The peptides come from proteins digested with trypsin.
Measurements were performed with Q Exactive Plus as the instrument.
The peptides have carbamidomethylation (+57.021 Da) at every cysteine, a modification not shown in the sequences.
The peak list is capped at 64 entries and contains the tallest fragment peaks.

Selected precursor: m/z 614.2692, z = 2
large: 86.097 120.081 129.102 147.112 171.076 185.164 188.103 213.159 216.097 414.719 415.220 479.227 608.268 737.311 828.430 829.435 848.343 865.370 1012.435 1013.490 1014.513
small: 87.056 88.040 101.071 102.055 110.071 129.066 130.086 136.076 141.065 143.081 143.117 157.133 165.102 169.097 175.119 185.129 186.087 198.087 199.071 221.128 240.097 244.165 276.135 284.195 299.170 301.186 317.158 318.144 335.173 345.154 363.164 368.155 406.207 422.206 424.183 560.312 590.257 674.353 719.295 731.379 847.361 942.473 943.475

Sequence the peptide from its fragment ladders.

At charge 2+, a precursor m/z of 614.2692 gives a neutral mass of 1226.524 Da.

Start at 19.018 (water plus a proton) and follow the y series from the C-terminus:
y1 147.112: +128.094 = K
y3 335.173: +188.061 = a gap consistent with G + M, or S + T
y4 422.206: +87.033 = S
y5 479.227: +57.021 = G
y6 608.268: +129.041 = E
y7 737.311: +129.043 = E
y8 865.370: +128.059 = Q
y9 1012.435: +147.065 = F
Whole peptide (MH+) minus the last y ion: 215.10 = a gap consistent with N + T, or Q + S

From a start of one proton (1.007), the b ions read from the N-terminal end:
b2 216.097: +215.090 = a gap consistent with N + T, or Q + S
b3 363.164: +147.067 = F

These steps get as far as (215.090 Da)FQEEGS(188.061 Da)K, leaving the gaps open.

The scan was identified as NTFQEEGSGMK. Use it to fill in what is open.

215.090 Da is NT, whose residues add up to 215.091.
188.061 Da is GM, whose residues add up to 188.062.
Peptide mass: 1226.524 Da (calculated).

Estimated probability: 99%
Fragment assignments:
- imm(F), 120.081
- y7, 737.311
- a2, 188.103
- y9, 1012.435
- b2, 216.097
- y8-17, 848.343
- y1-18, 129.102
- y8, 865.370
- y5, 479.227
- y6, 608.268
- y1, 147.112
- b2-18, 198.087
- imm(Q), 101.071
- y1-17, 130.086
- a1, 87.056
- y8-18, 847.361
- b3-18, 345.154
- y3, 335.173
- y7-18, 719.295
- y3-17, 318.144
- imm(E), 102.055
- b3, 363.164
- y6-18, 590.257
- b2-17, 199.071
- y4, 422.206
- y8-18(2+), 424.183
Looks chimeric with: VLANPGNSQVAR (2+, m/z 613.34): y1 175.119, b2 213.159, b3 284.195, y5 560.312, y6 674.353, y7 731.379, y8 828.430, y9 942.473